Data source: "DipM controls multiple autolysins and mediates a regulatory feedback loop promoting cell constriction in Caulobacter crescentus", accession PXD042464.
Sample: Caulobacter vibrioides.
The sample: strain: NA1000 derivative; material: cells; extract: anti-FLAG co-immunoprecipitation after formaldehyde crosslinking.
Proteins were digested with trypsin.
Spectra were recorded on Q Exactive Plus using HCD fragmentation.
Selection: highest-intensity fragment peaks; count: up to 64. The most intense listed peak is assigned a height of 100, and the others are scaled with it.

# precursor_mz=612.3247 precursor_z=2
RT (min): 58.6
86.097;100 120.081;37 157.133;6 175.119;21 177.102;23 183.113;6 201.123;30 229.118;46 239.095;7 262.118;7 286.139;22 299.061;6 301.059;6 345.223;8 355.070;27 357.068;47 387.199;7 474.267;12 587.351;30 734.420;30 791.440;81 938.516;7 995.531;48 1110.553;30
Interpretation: LDGFGFIEAVR, 99%
Chemical formula: C57H86N14O16 | Explained intensity: 79% | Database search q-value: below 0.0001 | From protein: Chemotaxis receiver domain protein cheYI (cheYI, A0A0H3C4N9) | Protein positions: 59-69 | Species: Caulobacter vibrioides | Measured neutral mass: 1222.635 Da | Order not shown by the fragments: A9-V10
What each peak is:
86.097;100 [imm. L/I] 120.081;37 [imm. F] 157.133;6 [?] 175.119;21 [y1] 177.102;23 [?] 183.113;6 [?] 201.123;30 [a2] 229.118;46 [b2] 239.095;7 [?] 262.118;7 [internal GFG] 286.139;22 [b3] 299.061;6 [?] 301.059;6 [?] 345.223;8 [y3] 355.070;27 [?] 357.068;47 [?] 387.199;7 [?] 474.267;12 [y4] 587.351;30 [y5] 734.420;30 [y6] 791.440;81 [y7] 938.516;7 [y8] 995.531;48 [y9] 1110.553;30 [y10]